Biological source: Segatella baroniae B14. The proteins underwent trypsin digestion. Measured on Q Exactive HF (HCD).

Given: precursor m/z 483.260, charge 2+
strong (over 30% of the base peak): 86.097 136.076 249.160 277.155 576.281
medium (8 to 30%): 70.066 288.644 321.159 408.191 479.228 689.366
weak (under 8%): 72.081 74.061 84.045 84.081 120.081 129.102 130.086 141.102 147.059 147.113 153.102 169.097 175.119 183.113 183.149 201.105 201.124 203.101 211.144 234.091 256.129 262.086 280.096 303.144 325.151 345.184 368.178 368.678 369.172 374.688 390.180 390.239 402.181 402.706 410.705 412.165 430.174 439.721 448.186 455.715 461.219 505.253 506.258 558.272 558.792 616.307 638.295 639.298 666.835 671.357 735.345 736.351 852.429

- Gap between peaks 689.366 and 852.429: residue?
  Gap: 163.063 | Match: tyrosine (Y) | Residue mass: 163.063

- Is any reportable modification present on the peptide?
  Yes, the peptide bears propionamide on C7.

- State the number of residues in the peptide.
  Residues: 8.

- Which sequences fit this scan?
  * LYLPASC(pam)K, 0.90

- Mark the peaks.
  147.113: y1
321.159: y2
408.191: y3
479.228: y4
576.281: y5
288.644: y5^2+
689.366: y6
345.184: y6^2+
852.429: y7
277.155: b2
390.239: b3
129.102: y1-H2O
130.086: y1-NH3
390.180: y3-H2O
461.219: y4-H2O
558.272: y5-H2O
671.357: y6-H2O
249.160: a2
141.102: internal PA-CO
169.097: internal PA
183.149: internal LP-CO
211.144: internal LP
234.091: internal SC(pam)-CO
256.129: internal PAS
262.086: internal SC(pam)
430.174: internal PASC(pam)
70.066: P immonium
84.081: K-NH3 immonium
86.097: L/I immonium
136.076: Y immonium

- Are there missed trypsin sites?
  No.

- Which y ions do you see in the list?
  y1, y2, y3, y4, y5, y6 and y7.